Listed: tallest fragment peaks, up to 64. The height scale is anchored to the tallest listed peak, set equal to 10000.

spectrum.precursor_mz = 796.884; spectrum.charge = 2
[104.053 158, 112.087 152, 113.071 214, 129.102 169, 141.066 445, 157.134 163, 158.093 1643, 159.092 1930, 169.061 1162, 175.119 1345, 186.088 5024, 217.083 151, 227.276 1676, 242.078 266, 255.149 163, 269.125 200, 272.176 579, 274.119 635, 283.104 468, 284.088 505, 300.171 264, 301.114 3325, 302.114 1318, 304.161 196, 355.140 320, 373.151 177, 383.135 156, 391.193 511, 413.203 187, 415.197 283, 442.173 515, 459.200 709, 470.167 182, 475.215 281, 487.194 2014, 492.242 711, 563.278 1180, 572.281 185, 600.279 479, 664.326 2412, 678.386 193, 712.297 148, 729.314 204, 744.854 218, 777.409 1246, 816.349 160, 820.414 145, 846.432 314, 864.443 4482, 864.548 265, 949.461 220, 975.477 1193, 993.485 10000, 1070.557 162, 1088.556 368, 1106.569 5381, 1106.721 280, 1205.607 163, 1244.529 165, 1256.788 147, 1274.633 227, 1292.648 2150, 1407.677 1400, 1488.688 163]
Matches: {"NADWIESLTATSER": "99%"}
Modified residues: none | Theoretical neutral mass: 1591.7478 Da | Matched intensity: 89% | Observed mass: 1591.753 Da | Cleavage: one end was not made by the enzyme | Residues whose order the peaks leave open: N1-A2
Peak annotations:
175.12  y1
304.16  y2
391.19  y3
492.24  y4
563.28  y5
664.33  y6
777.41  y7
864.44  y8
993.49  y9
1106.57  y10
1292.65  y11
1407.68  y12
186.09  b2
301.11  b3
487.19  b4
600.28  b5
729.31  b6
816.35  b7
475.22  y4-17
846.43  y8-18
975.48  y9-18
1088.56  y10-18
1274.63  y11-18
169.06  b2-17
283.10  b3-18
284.09  b3-17
470.17  b4-17
712.30  b6-17
158.09  a2
459.20  a4
572.28  a5
217.08  ES internal
272.18  WI-28 internal
274.12  DW-28 internal
300.17  WI internal
302.11  DW internal
373.15  ADW internal
415.20  DWI internal
112.09  R-17 immonium
159.09  W immonium

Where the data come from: The enzyme used for digestion was trypsin. Dissociation method: HCD.